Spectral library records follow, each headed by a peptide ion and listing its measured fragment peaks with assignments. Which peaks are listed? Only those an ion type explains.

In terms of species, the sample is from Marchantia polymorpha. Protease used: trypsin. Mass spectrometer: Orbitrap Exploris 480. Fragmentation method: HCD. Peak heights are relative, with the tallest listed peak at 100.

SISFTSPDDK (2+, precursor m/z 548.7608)
(120.081,5) <imm. F>
(129.102,11) <y1-H2O>
(130.086,3) <y1-NH3>
(147.113,6) <y1>
(173.128,100) <a2>
(183.112,1) <b2-H2O>
(185.092,2) <internal-SP>
(201.123,18) <b2>
(207.112,10) <internal-SF-CO>
(213.087,2) <internal-PD>
(235.107,4) <internal-SF>
(244.129,1) <y2-H2O>
(262.139,13) <y2>
(270.144,5) <b3-H2O>
(288.155,4) <b3>
(318.143,2) <internal-SFT-H2O>
(328.113,6) <internal-PDD>
(336.155,2) <internal-SFT>
(377.165,3) <y3>
(415.145,3) <internal-SPDD>
(456.208,5) <y4-H2O>
(474.219,34) <y4>
(543.240,2) <y5-H2O>
(561.250,12) <y5>
(644.286,1) <y6-H2O>
(662.298,16) <y6>
(809.366,7) <y7>
(878.388,3) <y8-H2O>
(896.398,37) <y8>
Chance of being right: 0.99